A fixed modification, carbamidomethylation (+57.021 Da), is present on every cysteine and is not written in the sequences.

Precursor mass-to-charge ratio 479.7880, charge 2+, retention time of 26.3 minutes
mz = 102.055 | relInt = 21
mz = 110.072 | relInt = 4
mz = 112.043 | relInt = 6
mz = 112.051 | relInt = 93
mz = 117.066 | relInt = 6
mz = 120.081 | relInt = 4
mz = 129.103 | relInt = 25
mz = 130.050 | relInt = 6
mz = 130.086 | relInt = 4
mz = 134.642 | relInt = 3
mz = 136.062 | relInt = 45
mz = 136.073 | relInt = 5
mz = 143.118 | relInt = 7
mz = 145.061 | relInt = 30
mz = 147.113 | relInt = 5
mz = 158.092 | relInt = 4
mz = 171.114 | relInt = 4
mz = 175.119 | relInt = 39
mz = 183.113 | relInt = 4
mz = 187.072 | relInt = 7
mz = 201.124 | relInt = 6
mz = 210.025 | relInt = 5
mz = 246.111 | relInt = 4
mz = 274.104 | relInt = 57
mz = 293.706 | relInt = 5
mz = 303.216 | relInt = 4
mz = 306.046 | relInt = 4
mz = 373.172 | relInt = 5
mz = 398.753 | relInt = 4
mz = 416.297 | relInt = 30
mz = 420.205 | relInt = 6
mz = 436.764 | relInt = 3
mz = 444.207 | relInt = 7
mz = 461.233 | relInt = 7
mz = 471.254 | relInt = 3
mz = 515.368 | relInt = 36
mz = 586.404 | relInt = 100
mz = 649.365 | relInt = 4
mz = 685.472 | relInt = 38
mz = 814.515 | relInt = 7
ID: SGEVAVLKR
Confidence in the match: 99%
Also possible: n/a
Modifications: none; Formula: C41H75N13O13; Calculated monoisotopic mass: 957.5607 Da; Bonds covered: 7 of 8; Organism: Homo sapiens; Measured neutral mass: 957.561 Da; Order not fixed by the main ion series: S1-G2
Peak annotations: imm. E at 102.055, a2 at 117.066, int VA-CO at 143.118, b2 at 145.061, y1-NH3 at 158.092, int VA at 171.114, y1 at 175.119, int GE at 187.072, a3 at 246.111, b3 at 274.104, y5 2+ at 293.706, y2 at 303.216, b4 at 373.172, y7-H2O 2+ at 398.753, y3 at 416.297, b5 at 444.207, y4 at 515.368, y5 at 586.404, y6 at 685.472, y7 at 814.515

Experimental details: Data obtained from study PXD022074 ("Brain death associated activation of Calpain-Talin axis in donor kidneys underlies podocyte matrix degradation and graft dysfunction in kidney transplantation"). Sample: Homo sapiens. Sample details: run type: fraction series; material: kidney cortex biopsy, pooled; fraction: gel slice 22. Proteolytic enzyme: trypsin. The instrument in this experiment was Q Exactive HF.